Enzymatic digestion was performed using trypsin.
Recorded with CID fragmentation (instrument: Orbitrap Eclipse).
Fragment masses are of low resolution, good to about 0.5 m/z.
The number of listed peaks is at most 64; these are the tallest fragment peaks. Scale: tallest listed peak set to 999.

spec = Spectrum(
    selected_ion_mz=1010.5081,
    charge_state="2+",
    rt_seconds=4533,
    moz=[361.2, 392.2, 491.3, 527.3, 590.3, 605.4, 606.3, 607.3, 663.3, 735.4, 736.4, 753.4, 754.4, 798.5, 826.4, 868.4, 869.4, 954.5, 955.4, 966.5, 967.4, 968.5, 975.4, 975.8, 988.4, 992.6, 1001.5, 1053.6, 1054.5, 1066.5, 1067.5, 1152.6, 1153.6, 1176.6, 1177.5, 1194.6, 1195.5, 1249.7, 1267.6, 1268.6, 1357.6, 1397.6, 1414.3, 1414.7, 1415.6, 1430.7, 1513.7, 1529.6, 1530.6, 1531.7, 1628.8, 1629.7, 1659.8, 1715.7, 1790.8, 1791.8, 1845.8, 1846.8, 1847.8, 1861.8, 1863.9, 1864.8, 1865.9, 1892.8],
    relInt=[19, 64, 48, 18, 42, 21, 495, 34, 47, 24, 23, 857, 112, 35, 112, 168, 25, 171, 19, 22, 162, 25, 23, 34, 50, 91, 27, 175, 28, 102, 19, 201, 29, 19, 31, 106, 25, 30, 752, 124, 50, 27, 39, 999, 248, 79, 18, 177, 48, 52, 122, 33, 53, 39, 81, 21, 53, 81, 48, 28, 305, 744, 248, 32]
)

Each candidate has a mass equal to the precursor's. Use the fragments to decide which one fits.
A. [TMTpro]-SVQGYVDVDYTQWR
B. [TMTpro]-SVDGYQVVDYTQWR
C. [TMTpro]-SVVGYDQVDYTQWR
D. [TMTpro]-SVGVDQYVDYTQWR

Candidate B, [TMTpro]-SVDGYQVVDYTQWR. Number of matched b and y ions: 16 for A, 24 for B, 17 for C and 17 for D.

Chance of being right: 99%
Peak annotations:
361.2 y2
392.2 b1
491.3 b2
590.3 y4
606.3 b3
607.3 b3 isotope
663.3 b4
735.4 y5-H2O
753.4 y5
754.4 y5 isotope
798.5 a5
826.4 b5
868.4 y6
869.4 y6 isotope
954.5 b6
955.4 b6 isotope
967.4 y7
968.5 y7 isotope
1001.5 precursor-H2O^2
1053.6 b7
1054.5 b7 isotope
1066.5 y8
1067.5 y8 isotope
1152.6 b8
1153.6 b8 isotope
1176.6 y9-H2O
1177.5 y9-NH3
1194.6 y9
1195.5 y9 isotope
1249.7 b9-H2O
1267.6 b9
1268.6 b9 isotope
1357.6 y10
1397.6 y11-NH3
1414.7 y11
1415.6 y11 isotope
1430.7 b10
1513.7 b11-H2O
1529.6 y12
1530.6 y12 isotope
1531.7 b11
1628.8 y13
1629.7 y13 isotope
1659.8 b12
1845.8 b13